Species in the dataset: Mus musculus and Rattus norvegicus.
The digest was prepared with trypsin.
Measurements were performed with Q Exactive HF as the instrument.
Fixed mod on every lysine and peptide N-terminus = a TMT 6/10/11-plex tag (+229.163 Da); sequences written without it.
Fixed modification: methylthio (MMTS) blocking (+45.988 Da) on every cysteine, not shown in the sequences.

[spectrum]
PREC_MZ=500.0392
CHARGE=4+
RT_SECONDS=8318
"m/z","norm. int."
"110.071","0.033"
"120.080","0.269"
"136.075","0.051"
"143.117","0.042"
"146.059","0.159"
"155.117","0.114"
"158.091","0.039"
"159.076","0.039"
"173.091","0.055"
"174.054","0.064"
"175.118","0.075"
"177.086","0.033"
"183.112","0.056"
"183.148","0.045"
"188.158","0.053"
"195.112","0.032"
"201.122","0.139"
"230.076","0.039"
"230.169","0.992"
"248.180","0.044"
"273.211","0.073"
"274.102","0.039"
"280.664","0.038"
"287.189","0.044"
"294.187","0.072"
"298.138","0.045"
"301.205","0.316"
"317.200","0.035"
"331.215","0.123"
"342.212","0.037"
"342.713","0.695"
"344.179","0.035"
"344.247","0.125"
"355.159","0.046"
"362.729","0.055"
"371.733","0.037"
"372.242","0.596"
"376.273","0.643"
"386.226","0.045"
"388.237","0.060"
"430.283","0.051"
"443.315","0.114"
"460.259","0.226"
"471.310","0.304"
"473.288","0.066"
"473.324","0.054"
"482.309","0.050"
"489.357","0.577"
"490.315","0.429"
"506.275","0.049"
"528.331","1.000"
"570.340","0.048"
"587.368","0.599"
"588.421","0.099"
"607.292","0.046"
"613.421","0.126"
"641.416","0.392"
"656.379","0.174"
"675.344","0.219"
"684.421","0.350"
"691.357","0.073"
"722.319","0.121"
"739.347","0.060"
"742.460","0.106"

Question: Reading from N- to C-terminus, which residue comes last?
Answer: K = lysine.

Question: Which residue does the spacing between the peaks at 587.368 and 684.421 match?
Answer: Gap of 97.053 observed, consistent with residue mass 97.053 for proline (P).

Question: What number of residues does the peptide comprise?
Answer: The peptide has 16 residues.

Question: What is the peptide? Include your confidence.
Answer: AAVGLTGNDIATPPNK
Confidence: very high

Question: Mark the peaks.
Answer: y1 +K 376.273 | y2 +N 490.315 | y3 +P 587.368 | y3++ 294.187 | y4 +P 684.421 | y4++ 342.713 | b1 +A 301.205 | b2 +A 372.242 | b3 +V 471.310 | b4 +G 528.331 | b5 +L 641.416 | b6 +T 742.460 | y2-NH3 473.288 | y3-NH3 570.340 | a1 273.211 | a2 344.247 | a3 443.315 | a5 613.421 | int TG 159.076 | int AT 173.091 | int PP 195.112 | int ND 230.076 | intact tag 230.169

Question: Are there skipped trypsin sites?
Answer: None present.